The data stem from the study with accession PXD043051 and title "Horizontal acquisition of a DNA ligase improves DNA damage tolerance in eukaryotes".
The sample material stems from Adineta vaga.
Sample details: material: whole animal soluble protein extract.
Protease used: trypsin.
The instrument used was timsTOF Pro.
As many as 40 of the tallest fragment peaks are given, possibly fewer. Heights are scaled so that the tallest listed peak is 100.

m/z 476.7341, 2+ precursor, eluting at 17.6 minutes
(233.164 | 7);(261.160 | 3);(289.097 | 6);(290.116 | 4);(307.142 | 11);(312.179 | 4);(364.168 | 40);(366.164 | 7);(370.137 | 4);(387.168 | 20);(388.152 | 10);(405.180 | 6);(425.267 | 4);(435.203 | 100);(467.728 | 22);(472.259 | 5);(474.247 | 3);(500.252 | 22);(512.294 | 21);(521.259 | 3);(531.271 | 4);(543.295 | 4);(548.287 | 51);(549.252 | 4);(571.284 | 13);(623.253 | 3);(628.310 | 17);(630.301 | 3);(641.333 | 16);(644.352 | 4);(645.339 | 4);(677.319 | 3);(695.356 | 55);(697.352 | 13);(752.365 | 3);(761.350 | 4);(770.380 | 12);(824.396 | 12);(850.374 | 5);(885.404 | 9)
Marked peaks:
| m/z | ion |
|---|---|
| 307.142 | y2 |
| 364.168 | y3 |
| 435.203 | y4 |
| 548.287 | y5 |
| 695.356 | y6 |
| 824.396 | y7 |
| 405.180 | b3 |
| 290.116 | y2-NH3 |
| 387.168 | b3-H2O |
| 388.152 | b3-NH3 |
| 500.252 | b4-H2O |
| 571.284 | b5-H2O |
| 628.310 | b6-H2O |
| 467.728 | precursor-H2O^2+ |
| 233.164 | int. FI-CO |
| 261.160 | int. FI |
| 289.097 | int. AGC[+57.0215] |
Leading candidate: QEFIAGC[+57.0215]K
P(correct): 99%
Modifications: carbamidomethylation on C7
Theoretical neutral mass: 951.4484 Da
Error: +5.5 ppm
Matched intensity: 74%
Backbone bonds with an ion: 6 of 7
Order taken from the database: C7-K8